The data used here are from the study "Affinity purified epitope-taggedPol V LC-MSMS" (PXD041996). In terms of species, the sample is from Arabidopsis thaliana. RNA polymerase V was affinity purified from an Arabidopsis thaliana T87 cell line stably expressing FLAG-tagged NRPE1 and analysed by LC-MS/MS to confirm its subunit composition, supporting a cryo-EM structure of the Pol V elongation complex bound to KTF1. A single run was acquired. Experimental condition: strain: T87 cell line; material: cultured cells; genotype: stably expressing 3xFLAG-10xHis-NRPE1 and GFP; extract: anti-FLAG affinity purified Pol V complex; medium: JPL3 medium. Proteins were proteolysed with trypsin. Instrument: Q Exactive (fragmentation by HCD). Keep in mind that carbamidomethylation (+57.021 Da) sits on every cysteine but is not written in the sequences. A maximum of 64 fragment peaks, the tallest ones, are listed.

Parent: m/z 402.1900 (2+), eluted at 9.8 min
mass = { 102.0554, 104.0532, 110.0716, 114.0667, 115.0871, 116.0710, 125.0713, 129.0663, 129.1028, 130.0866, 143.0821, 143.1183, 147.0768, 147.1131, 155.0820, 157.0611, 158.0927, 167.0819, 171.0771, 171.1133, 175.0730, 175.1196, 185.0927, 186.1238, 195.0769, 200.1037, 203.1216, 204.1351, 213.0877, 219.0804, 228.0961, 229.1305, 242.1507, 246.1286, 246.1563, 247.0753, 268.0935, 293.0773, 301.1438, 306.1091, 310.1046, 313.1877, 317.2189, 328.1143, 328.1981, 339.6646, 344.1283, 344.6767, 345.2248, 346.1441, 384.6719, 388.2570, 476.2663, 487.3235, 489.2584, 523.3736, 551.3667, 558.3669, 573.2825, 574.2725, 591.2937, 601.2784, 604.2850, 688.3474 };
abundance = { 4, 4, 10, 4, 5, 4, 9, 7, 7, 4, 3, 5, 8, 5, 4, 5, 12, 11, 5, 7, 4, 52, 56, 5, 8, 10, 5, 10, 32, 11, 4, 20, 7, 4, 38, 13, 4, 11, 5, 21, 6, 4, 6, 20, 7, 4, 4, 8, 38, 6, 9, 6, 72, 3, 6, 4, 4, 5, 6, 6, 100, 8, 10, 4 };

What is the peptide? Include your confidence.
* DPDMVAR (confidence 99%)

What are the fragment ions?
591.2937 y5 | 476.2663 y4 | 185.0927 a2 | 175.1196 y1 | 246.1563 y2 | 345.2248 y3 | 213.0877 b2 | 229.1305 y2-NH3 | 328.1143 b3 | 247.0753 DM internal | 158.0927 y1-NH3 | 219.0804 DM-CO internal | 195.0769 b2-H2O | 344.6767 y6^2+ | 171.1133 VA internal | 328.1981 y3-NH3 | 346.1441 DMV internal | 573.2825 y5-H2O | 574.2725 y5-NH3 | 310.1046 b3-H2O | 143.1183 VA-CO internal | 688.3474 y6 | 104.0532 imm(M) | 344.1283 PDM internal

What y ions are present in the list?
y1, y2, y3, y4, y5 and y6.

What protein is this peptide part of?
Endochitinase At2g43610 (At2g43610, O22842), residues 206 to 212 (shared; other genes: 8).

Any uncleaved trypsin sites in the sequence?
No, none.